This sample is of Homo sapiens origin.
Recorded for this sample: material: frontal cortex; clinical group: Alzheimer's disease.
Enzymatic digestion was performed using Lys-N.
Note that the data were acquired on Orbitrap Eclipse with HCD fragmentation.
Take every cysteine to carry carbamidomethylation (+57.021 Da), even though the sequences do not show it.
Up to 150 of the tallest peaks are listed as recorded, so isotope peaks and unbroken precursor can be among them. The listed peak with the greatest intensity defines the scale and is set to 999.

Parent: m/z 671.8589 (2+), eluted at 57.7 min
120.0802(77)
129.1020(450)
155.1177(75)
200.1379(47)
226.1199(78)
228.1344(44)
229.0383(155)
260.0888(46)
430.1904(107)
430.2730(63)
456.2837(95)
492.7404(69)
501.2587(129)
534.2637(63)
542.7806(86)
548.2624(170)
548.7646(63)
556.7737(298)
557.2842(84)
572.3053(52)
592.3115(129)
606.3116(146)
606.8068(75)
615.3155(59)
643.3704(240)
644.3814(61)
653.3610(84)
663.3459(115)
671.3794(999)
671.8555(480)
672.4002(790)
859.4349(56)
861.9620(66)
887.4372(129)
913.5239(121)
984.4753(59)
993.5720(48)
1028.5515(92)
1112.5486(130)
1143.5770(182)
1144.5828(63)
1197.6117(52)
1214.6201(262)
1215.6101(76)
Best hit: KADDGRPFPQVI
Assignment confidence: 99%
Calculated monoisotopic mass: 1341.7041 Da; Mass error: -0.6 ppm; Intensity explained: 43%; Bond coverage: 8 of 11; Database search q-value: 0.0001; Species: Homo sapiens; Measured neutral mass: 1341.703 Da
Fragment matches: 120.0802 immonium F; 200.1379 b2; 226.1199 int(PQ); 228.1344 int(QV); 430.1904 b4; 456.2837 y4; 492.7404 b9^2+; 548.2624 b10-NH3^2+; 548.7646 b10-NH3^2+ iso1; 556.7737 b10^2+; 606.3116 b11^2+; 663.3459 parent-NH3^2+; 671.8555 parent^2+; 859.4349 a8; 887.4372 b8; 913.5239 y8; 984.4753 b9; 1028.5515 y9; 1112.5486 b10; 1143.5770 y10; 1144.5828 y10 iso1; 1197.6117 y11-NH3; 1214.6201 y11